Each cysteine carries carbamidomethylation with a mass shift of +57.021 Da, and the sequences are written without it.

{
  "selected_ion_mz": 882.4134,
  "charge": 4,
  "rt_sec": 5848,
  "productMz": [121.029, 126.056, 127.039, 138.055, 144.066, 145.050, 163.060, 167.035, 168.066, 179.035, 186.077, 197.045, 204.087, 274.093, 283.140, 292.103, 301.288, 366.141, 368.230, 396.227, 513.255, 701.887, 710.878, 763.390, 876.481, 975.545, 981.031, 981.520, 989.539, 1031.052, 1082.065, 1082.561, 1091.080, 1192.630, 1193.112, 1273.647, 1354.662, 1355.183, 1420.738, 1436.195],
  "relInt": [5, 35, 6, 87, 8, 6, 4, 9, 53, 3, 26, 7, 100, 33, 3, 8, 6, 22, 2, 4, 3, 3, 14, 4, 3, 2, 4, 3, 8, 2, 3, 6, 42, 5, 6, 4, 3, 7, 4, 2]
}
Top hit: NSFNISNLLVLHLSHNR plus an N-glycan near 1549 Da; its composition is open - highly likely
Measured neutral mass: 3525.624 Da
Peak assignments:
513.255: y4
763.390: y6
876.481: y7
975.545: y8
701.887: y12^2
138.055: ox HexNAc fragment
144.066: ox HexNAc fragment
168.066: ox HexNAc-2H2O
186.077: ox HexNAc-H2O
204.087: ox HexNAc
274.093: ox NeuAc-H2O
292.103: ox NeuAc
366.141: ox HexHexNAc
989.539: Y0^2
1091.080: Y1^2
1192.630: Y2^2
1273.647: Y3^2
1354.662: Y4^2

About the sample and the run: The sample material stems from Homo sapiens. An ex vivo human osteochondral explant model of post-traumatic osteoarthritis was used to study how injury plus inflammatory cytokines, with or without dexamethasone, affect cartilage and bone catabolism, and to find biomarkers of disease and drug response. Explants from several donors were left untreated, given dexamethasone, injured and exposed to TNF-alpha/IL-6/sIL-6R, or injured plus cytokines plus dexamethasone for 21 days. Pooled culture medium and cartilage tissue were analysed by label-free proteomics. Experimental condition: material: articular cartilage; clinical group: normal (Collins grade 0-1); treatment: no treatment; time: 21 days culture; medium: low-glucose phenol red-free DMEM. Digestion of the proteins employed trypsin. The instrument was Q Exactive HF-X, and the fragmentation method was HCD.